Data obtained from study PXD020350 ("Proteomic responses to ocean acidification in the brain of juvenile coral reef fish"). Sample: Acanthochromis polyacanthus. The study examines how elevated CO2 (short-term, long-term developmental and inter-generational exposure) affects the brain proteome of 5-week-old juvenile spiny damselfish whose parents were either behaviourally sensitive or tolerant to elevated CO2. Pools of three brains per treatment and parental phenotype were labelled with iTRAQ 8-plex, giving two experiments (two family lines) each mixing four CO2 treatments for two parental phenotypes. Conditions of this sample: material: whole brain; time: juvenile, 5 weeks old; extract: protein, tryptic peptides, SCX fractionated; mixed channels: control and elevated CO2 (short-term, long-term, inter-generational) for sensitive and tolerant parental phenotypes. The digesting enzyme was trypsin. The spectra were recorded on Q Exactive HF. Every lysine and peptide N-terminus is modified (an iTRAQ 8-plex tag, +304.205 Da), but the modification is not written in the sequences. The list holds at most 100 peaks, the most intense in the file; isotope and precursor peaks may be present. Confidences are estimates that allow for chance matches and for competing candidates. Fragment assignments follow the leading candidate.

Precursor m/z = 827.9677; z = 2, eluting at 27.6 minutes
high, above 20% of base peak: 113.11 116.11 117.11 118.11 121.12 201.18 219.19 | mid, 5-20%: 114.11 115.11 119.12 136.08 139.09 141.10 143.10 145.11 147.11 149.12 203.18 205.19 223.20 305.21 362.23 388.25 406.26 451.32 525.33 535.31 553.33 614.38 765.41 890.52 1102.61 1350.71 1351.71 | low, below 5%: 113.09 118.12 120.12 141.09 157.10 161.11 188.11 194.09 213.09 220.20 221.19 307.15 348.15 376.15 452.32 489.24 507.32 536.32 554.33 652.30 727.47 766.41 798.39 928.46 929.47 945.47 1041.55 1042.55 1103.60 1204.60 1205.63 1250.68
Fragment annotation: 451.32 (y1 +K), 614.38 (y2 +Y), 727.47 (y3 +L), 890.52 (y4 +Y), 1102.61 (y6 +PD), 406.26 (b1 +T), 553.33 (b2 +F), 765.41 (b4 +PD), 928.46 (b5 +Y), 1041.55 (b6 +L), 1204.60 (b7 +Y), 535.31 (b2-H2O), 525.33 (a2), 376.15 (int(PDY)), 652.30 (int(PDYLY)), 136.08 (Imm-Y), 305.21 (cleaved tag), 113.11 (reporter ion), 114.11 (reporter ion), 115.11 (reporter ion), 116.11 (reporter ion), 117.11 (reporter ion), 118.11 (reporter ion), 118.12 (reporter ion), 119.12 (reporter ion), 120.12 (reporter ion), 121.12 (reporter ion), 452.32 (y1 isotope), 536.32 (b2-H2O isotope), 554.33 (b2 isotope), 766.41 (b4 isotope), 929.47 (b5 isotope), 1042.55 (b6 isotope), 1103.60 (y6 isotope)
Proposed sequence: TFPDYLYK (99%)
Molecular formula: C66[13C]14H119N15[15N]2O20 | Mass error: -1.2 ppm | Intensity explained: 68% | Bond coverage: 6 of 7 | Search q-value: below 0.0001 | Neutral mass: 1653.921 Da